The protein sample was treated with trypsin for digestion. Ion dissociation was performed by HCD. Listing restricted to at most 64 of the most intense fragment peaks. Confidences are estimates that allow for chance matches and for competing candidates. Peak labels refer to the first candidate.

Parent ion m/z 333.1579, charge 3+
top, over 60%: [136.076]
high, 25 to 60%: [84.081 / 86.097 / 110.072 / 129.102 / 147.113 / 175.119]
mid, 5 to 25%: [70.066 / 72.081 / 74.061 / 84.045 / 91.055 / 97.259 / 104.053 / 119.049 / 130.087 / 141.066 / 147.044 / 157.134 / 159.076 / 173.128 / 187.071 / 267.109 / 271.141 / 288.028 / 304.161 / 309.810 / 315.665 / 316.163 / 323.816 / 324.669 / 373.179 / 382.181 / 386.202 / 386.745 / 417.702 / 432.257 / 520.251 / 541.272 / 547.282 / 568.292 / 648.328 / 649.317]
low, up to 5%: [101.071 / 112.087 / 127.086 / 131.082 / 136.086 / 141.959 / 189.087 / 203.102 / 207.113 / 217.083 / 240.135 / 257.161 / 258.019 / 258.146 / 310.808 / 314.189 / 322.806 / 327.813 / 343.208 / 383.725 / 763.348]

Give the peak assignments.
84.045 -> Imm-E-H2O, 84.081 -> Imm-K-NH3, 112.087 -> Imm-R-NH3, 136.076 -> Imm-Y, 175.119 -> y1, 207.113 -> a2, 304.161 -> y2, 315.665 -> y5-H2O²⁺, 324.669 -> y5²⁺, 373.179 -> y3-H2O, 382.181 -> y6²⁺, 417.702 -> y7²⁺, 648.328 -> y5, 763.348 -> y6

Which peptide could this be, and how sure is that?
YADEKSER
Conf.: very likely

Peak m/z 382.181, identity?
The ion y6²⁺ accounts for m/z 382.181: the last 6 residues (DEKSER), charge 2+.

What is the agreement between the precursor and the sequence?
From the calculated m/z, 333.1577, an error of +0.6 ppm follows.

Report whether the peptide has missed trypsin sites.
After K5; 1 in total.